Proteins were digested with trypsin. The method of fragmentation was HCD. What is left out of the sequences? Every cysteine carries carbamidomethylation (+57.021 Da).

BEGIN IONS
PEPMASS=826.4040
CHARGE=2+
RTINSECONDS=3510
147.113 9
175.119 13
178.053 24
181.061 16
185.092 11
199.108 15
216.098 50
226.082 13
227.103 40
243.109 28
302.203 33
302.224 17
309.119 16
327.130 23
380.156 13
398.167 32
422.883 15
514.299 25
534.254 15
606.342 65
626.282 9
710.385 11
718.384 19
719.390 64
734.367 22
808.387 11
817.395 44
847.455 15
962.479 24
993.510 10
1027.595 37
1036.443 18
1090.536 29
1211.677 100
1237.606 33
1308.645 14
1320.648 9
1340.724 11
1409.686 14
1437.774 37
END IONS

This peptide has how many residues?
Number of residues: 15.

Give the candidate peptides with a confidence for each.
QNTAFQDLSINSADK 99%

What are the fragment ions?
{"147.113": "y1", "226.082": "b2-NH3", "243.109": "b2", "327.130": "b3-NH3", "398.167": "b4-NH3", "534.254": "y5", "734.367": "y7", "817.395": "precursor-H2O^2", "847.455": "y8", "962.479": "y9", "1090.536": "y10", "1237.606": "y11", "1308.645": "y12", "1409.686": "y13"}
Likely co-fragmented peptide: SQPEPSPVLSQLSQR, charge 2, m/z 826.94; its peaks: y1 175.119, b2 216.098, b6 626.282, y6 718.384, y9 1027.595, y11 1211.677, y12 1340.724, y13 1437.774